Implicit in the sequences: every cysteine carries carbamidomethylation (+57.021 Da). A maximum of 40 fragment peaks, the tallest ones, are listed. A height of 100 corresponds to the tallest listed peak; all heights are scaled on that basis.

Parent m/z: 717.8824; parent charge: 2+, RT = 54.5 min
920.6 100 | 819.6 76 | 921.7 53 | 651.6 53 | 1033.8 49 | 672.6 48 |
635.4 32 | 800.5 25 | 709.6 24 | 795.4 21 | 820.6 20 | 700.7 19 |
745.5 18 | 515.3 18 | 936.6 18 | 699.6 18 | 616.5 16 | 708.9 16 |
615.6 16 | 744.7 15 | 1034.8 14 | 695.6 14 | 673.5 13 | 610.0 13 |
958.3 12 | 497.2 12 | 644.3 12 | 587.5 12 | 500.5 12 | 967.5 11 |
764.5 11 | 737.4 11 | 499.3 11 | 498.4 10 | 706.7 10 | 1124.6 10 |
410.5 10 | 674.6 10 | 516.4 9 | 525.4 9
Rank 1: SEGQLTFGDLVLR - 99%
PTMs: none | Formula: C63H103N17O21 | Monoisotopic mass: 1433.7514 Da | Precursor error: -0.8 ppm | Intensity explained: 54% | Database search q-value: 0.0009 | Protein: Uncharacterized protein (ACA1_244890, L8GKR8) | Organism: Acanthamoeba castellanii | Measured neutral mass: 1433.750 Da | Residues the ladder does not order: S1-E2, G3-Q4, L10-R13
Assigned peaks: 410.5 is y7++ | 500.5 is y4 | 515.3 is b5 | 610.0 is y11++ | 615.6 is y5 | 616.5 is b6 | 672.6 is y6 | 673.5 is y6 isotope | 708.9 is parent-H2O++ | 745.5 is b7-H2O | 819.6 is y7 | 920.6 is y8 | 921.7 is y8 isotope | 1033.8 is y9 | 1034.8 is y9 isotope

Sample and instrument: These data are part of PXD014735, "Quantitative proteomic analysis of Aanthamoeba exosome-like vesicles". The specimen is from Acanthamoeba castellanii. Sample details: strain: ATCC 30010; material: extracellular vesicles from culture supernatant; medium: PYG medium (proteose peptone yeast extract glucose); extract: exosome-like vesicle protein, trypsin digest, desalted. Enzyme: trypsin. Tandem mass spectra were obtained on LTQ Orbitrap by means of CID fragmentation. Fragment masses are of low resolution, good to about 0.5 m/z.